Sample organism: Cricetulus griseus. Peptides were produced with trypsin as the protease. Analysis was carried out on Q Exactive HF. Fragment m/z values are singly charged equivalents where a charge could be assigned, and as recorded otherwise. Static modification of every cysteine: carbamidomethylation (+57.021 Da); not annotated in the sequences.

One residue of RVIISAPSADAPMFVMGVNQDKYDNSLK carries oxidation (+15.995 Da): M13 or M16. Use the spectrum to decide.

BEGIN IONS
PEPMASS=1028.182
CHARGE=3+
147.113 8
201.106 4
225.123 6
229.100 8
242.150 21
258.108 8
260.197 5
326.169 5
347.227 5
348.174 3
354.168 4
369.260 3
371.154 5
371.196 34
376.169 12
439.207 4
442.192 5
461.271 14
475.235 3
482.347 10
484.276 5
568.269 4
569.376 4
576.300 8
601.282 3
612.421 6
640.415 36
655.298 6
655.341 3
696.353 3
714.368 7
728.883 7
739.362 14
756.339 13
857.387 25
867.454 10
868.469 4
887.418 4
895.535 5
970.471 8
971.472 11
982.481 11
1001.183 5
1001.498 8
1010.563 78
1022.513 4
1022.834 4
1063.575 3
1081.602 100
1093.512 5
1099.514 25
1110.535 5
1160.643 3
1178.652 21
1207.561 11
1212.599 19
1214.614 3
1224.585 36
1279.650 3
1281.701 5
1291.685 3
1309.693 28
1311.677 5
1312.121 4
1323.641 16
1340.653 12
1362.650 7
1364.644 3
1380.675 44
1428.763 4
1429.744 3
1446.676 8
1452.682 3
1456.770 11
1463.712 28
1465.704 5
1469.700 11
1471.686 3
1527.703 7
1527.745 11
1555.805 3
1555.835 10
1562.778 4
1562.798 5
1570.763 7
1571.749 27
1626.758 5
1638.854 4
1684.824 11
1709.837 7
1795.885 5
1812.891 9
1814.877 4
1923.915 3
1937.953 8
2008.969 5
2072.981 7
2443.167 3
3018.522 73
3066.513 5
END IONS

site: M16 | peptide: RVIISAPSADAPMFVM[Oxidation]GVNQDKYDNSLK. Judged by b13 at 1309.693, b14 at 1456.770 and b15 at 1555.835, the fit is to M16 and not to M13.

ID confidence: 99%
Labelled peaks: {"147.11": "y1", "201.11": "PM-CO internal", "229.10": "PM internal", "258.11": "ADA internal", "260.20": "y2", "347.23": "y3", "369.26": "b3", "371.15": "PSAD internal", "376.17": "PMF internal", "442.19": "PSADA internal", "461.27": "y4", "475.24": "PMFV internal", "482.35": "b4", "569.38": "b5", "576.30": "y5", "612.42": "a6", "640.42": "b6", "655.34": "b13++", "728.88": "b14++", "739.36": "y6", "867.45": "y7", "887.42": "y15++", "895.54": "b9", "982.48": "y8", "1010.56": "b10", "1022.51": "parent-NH3+++", "1063.58": "b11-H2O", "1081.60": "b11", "1093.51": "y9-NH3", "1110.54": "y9", "1160.64": "b12-H2O", "1178.65": "b12", "1207.56": "y10-NH3", "1224.59": "y10", "1281.70": "a13", "1291.69": "b13-H2O", "1309.69": "b13", "1323.64": "y11", "1362.65": "y12-H2O", "1380.68": "y12", "1428.76": "a14", "1456.77": "b14", "1463.71": "y27++", "1527.70": "y13", "1555.84": "b15", "1562.78": "y14-CH4SO", "1626.76": "y14", "1709.84": "y15-CH4SO", "1937.95": "y17-CH4SO", "2008.97": "y18-CH4SO", "2072.98": "y18"}